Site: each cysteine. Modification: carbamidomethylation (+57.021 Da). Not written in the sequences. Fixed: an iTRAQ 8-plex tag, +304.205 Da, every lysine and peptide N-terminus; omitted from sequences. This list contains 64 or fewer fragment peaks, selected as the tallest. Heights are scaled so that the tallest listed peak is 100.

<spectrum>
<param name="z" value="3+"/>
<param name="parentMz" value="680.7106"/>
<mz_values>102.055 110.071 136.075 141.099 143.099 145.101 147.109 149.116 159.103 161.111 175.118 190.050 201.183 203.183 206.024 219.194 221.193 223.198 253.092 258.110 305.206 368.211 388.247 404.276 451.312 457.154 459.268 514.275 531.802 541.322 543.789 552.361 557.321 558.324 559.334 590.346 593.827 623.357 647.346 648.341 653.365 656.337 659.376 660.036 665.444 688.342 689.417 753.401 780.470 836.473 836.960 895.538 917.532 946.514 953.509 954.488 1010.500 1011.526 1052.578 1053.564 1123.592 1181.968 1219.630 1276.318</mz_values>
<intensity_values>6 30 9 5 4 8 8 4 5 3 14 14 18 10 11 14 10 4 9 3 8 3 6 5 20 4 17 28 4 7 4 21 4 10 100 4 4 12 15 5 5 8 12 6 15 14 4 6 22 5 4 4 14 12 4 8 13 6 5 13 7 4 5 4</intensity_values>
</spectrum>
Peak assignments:
y1	451.31
y2	552.36
y3	665.44
y4	780.47
y5	917.53
y5(2+)	459.27
b4	753.40
b6	1010.50
b7	1123.59
b9(2+)	688.34
prec-CH4SO(3+)	659.38
imm. E	102.06
imm. H	110.07
Top hit: TM(ox)TVQEIHDITK
Match probability: 99%
PTMs: oxidation on M2
Elemental formula: C74[13C]14H150N22[15N]2O28S
Mass error: -4.1 ppm
Share of listed intensity explained: 29%
Protein match: Carbamoyl phosphate synthase arginine-specific large chain (PHATRDRAFT_24195, B7GEG8)
Residues: 812-823
Neutral mass: 2039.110 Da
Residues the ladder does not order: T1-V4, Q5-E6

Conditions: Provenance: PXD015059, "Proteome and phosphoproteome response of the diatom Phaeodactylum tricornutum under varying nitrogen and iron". The sample under study is from Phaeodactylum tricornutum. Experimental condition: material: cells. Proteins were digested with trypsin. The instrument was LTQ Orbitrap Velos.